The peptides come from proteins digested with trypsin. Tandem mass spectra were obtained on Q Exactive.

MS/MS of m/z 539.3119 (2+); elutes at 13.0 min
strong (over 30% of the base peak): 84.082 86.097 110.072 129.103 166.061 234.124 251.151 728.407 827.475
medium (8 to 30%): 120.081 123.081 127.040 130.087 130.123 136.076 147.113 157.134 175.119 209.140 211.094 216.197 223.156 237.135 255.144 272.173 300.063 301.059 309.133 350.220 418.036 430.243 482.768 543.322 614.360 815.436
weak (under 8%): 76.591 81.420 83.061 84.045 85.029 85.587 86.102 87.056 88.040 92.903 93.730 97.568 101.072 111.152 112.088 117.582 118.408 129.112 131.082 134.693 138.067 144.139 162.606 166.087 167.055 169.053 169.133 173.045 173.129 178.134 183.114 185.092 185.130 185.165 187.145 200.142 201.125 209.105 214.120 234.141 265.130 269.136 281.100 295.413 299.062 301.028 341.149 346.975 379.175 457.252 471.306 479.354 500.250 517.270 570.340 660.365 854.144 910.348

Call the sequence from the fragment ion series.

The precursor m/z of 539.3119 at charge 2+ translates to a neutral mass of 1076.609 Da.

y series, C-terminal residue first, counted from water plus a proton (19.018):
y1 175.119: +156.101 = R
y2 272.173: +97.054 = P
y4 430.243: +158.070 = a gap that could be A + S, or G + T
y5 543.322: +113.079 = L/I
y6 614.360: +71.038 = A
y7 728.407: +114.047 = N
y8 827.475: +99.068 = V
Going from the last y ion to the whole peptide (MH+): 250.14 = a gap that could be H + L/I

b ions, from the N-terminus, starting at a proton (1.007):
b2 251.151: +250.144 = a gap that could be H + L/I
b3 350.220: +99.069 = V

Putting the steps together: [250.144]VNAL[158.070]PR. This is not a full sequence. I and L are not distinguished.

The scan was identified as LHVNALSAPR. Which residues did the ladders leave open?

250.144: LH, 250.143 by calculation
158.070: SA, 158.069 by calculation
The peptide's calculated mass is 1076.609 Da.

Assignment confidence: confident
Peak annotations: imm. L/I = 86.097 | b_2 = 251.151 | imm. H = 110.072 | y_8 = 827.475 | y_7 = 728.407 | a_2 = 223.156 | internal HV = 237.135 | internal HV-CO = 209.140 | y_1 = 175.119 | internal AL-CO = 157.134 | y_2-NH3 = 255.144 | b_3 = 350.220 | y_6 = 614.360 | y_2 = 272.173 | y_5 = 543.322 | y_9++ = 482.768 | y_4 = 430.243 | internal LS-CO = 173.129 | internal AL = 185.130 | imm. N = 87.056 | internal LS = 201.125 | internal VN = 214.120 | internal LS-H2O = 183.114 | imm. R-NH3 = 112.088